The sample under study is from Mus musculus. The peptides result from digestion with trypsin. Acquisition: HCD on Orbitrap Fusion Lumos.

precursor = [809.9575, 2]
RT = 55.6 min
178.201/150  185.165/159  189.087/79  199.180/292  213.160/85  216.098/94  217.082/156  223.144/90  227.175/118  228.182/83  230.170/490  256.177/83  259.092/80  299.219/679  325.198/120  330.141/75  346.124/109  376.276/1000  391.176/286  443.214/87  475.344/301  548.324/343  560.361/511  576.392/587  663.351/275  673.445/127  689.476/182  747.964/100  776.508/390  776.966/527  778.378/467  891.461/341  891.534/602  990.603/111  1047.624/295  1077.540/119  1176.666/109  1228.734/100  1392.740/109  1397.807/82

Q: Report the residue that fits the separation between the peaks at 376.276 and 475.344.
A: Gap 99.068: valine (V), residue mass 99.068.

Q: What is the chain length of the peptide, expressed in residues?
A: Its length is 13 residues.

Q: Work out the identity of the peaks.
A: 189.087 (int SE-28) | 199.180 (a2) | 217.082 (int SE) | 227.175 (b2) | 230.170 (cleaved tag) | 259.092 (int EE) | 346.124 (int SEE) | 376.276 (y1) | 475.344 (y2) | 576.392 (y3) | 689.476 (y4) | 776.508 (y5) | 891.534 (y6) | 990.603 (y7) | 1047.624 (y8) | 1176.666 (y9) | 1392.740 (y11)

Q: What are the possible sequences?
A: LISEEGVDSLTVK(tmt)
Probability correct: 0.99
Runners-up: n/a